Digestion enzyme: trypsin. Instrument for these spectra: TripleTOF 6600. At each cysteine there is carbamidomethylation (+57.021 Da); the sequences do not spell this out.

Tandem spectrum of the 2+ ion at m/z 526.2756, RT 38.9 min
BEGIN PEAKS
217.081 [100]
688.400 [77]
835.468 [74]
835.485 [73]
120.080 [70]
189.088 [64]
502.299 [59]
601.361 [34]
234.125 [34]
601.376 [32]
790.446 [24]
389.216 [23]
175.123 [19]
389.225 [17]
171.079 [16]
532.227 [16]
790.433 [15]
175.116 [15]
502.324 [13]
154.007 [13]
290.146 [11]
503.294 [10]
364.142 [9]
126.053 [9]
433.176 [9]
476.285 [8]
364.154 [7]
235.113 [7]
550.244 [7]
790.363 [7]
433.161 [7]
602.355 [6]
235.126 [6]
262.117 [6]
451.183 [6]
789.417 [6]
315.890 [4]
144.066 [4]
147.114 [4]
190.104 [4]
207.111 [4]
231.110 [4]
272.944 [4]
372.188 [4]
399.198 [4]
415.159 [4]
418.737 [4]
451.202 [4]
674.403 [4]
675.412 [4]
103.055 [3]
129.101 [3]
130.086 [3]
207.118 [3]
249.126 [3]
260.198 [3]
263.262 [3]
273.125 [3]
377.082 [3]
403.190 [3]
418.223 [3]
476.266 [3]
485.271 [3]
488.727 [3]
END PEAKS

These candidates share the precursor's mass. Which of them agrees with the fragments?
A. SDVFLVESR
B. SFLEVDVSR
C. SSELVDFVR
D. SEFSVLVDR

D, sequence SEFSVLVDR.

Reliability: confident, 99%
Identified fragments:
| m/z | ion |
|---|---|
| 120.080 | Imm-F |
| 175.116 | y1 |
| 189.088 | a2 |
| 207.111 | int FS-CO |
| 217.081 | b2 |
| 235.113 | int FS |
| 273.125 | y2-NH3 |
| 290.146 | y2 |
| 364.154 | b3 |
| 372.188 | y3-NH3 |
| 389.216 | y3 |
| 433.176 | b4-H2O |
| 451.183 | b4 |
| 485.271 | y4-NH3 |
| 502.299 | y4 |
| 503.294 | y4 isotope |
| 532.227 | b5-H2O |
| 550.244 | b5 |
| 601.361 | y5 |
| 602.355 | y5 isotope |
| 688.400 | y6 |
| 835.468 | y7 |